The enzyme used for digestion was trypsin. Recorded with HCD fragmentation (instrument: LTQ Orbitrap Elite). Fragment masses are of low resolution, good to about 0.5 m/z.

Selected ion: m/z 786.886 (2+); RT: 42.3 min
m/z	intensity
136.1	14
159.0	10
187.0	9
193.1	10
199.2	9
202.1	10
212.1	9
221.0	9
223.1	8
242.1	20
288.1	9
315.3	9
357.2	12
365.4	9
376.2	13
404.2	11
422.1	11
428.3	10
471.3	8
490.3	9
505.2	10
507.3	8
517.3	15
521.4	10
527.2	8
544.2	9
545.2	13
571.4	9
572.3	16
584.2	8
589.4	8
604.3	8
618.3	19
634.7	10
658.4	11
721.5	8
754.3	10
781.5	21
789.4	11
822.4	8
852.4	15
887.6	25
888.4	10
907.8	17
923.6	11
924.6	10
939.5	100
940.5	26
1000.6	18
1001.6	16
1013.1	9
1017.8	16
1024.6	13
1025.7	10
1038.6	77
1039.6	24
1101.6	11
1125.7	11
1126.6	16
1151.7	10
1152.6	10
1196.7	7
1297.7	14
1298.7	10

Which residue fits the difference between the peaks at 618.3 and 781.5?
For a gap of 163.2, the match is tyrosine (Y), with residue mass 163.1.

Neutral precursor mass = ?
First m/z − 1.00728, then × 2: 1571.757 Da.

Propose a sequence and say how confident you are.
1) GYNSLVSAYIESNR [very high]

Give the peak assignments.
Imm-Y	136.1
a2	193.1
b2	221.0
y3	376.2
b4-H2O	404.2
b4	422.1
y4	505.2
a5	507.3
b5-H2O	517.3
y5	618.3
b7	721.5
y6	781.5
y7	852.4
y8	939.5
y8+i	940.5
y9	1038.6
y9+i	1039.6
y10	1151.7

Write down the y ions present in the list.
y3, y4, y5, y6, y7, y8, y9 and y10.

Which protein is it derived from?
Aminotransferase class IV (Ccel_1802, B8I309, Ruminiclostridium cellulolyticum), residues 263 to 276.